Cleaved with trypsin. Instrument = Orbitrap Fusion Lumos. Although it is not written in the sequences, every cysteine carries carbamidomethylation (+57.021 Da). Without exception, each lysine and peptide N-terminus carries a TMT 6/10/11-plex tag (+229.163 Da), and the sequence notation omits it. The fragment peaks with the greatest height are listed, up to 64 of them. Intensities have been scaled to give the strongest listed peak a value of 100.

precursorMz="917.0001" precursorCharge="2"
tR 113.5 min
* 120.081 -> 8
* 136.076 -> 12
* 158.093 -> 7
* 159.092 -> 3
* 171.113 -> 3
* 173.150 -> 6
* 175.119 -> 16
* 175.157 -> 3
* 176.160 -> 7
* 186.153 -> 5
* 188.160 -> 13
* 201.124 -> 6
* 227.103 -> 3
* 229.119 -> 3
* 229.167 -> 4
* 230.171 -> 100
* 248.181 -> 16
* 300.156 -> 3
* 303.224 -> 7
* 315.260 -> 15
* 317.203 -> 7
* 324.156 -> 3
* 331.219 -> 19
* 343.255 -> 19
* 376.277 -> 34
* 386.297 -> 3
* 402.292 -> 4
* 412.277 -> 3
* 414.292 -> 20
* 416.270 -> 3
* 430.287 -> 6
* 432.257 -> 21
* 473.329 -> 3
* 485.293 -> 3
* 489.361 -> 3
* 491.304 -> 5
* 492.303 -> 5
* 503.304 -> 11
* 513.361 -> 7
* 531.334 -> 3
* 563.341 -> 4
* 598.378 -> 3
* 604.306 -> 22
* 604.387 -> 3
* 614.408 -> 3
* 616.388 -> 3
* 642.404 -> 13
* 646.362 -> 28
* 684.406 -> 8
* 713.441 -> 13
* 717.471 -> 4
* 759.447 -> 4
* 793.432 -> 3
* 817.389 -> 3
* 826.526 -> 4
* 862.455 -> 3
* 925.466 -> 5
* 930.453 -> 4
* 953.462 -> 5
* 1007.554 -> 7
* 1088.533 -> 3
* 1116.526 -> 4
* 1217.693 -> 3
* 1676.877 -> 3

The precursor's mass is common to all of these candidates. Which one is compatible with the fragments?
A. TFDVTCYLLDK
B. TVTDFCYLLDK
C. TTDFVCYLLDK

Best fit: B
How many b and y ions match? 8 for A, 11 for B and 9 for C.

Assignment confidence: 0.99
Peaks accounted for: 120.081 = imm(F), 136.076 = imm(Y), 230.171 = tag ion, 303.224 = a1, 331.219 = b1, 376.277 = y1, 402.292 = a2, 412.277 = b2-H2O, 430.287 = b2, 432.257 = y5-NH3^2, 491.304 = y2, 531.334 = b3, 604.387 = y3, 646.362 = b4, 717.471 = y4, 793.432 = b5, 925.466 = a6, 953.462 = b6, 1088.533 = a7, 1116.526 = b7
Likely also present: SVSIPIPPEPLALDR [z=2] - 175.119 = y1, 416.270 = b2, 503.304 = b3, 616.388 = b4, 684.406 = y6, 713.441 = b5, 826.526 = b6, 1007.554 = y9, 1217.693 = y11